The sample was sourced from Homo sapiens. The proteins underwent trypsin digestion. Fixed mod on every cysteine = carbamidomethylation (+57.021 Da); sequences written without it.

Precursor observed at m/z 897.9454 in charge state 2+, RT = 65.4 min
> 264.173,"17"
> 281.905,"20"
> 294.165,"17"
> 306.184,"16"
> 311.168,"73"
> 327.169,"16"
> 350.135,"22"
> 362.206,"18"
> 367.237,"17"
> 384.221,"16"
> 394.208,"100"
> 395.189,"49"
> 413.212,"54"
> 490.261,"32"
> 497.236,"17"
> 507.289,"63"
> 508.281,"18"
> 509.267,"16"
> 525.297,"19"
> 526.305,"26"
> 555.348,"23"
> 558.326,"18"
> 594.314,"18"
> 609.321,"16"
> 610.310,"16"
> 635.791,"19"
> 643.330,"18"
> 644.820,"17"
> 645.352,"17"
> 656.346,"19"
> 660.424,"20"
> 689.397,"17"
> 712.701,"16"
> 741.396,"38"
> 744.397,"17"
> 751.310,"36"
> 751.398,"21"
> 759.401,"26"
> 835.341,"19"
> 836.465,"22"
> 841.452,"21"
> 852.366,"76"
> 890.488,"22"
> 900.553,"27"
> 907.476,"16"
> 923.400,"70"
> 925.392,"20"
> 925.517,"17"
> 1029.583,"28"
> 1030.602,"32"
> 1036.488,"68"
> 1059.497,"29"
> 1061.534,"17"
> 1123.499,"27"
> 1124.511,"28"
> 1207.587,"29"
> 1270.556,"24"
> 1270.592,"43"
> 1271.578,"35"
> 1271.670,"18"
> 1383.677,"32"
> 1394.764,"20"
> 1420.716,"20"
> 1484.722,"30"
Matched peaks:
ion	m/z
y(5)	751.310
y(6)	852.366
y(7)	923.400
y(8)	1036.488
y(9)	1123.499
y(10)	1270.592
y(10)^2+	635.791
y(11)	1383.677
y(12)	1484.722
b(3)	311.168
b(5)	525.297
b(7)	759.401
y(6)-17	835.341
y(12)-64	1420.716
b(4)-18	394.208
b(4)-17	395.189
b(5)-18	507.289
b(5)-17	508.281
b(7)-18	741.396
b(9)-18	925.517
internal TIF	362.206
internal PVTIF	558.326
y(9) isotope	1124.511
Best candidate: NPVTIFSLATNEM(ox)WR, probability 98%
Modified residues: oxidation on M13 | Elemental formula: C80H123N21O24S | Calculated monoisotopic mass: 1793.8771 Da | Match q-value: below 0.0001 | Protein match: Single-stranded DNA-binding protein, mitochondrial (SSBP1, Q04837) | Residues: 52-66 | Protein's organism: Homo sapiens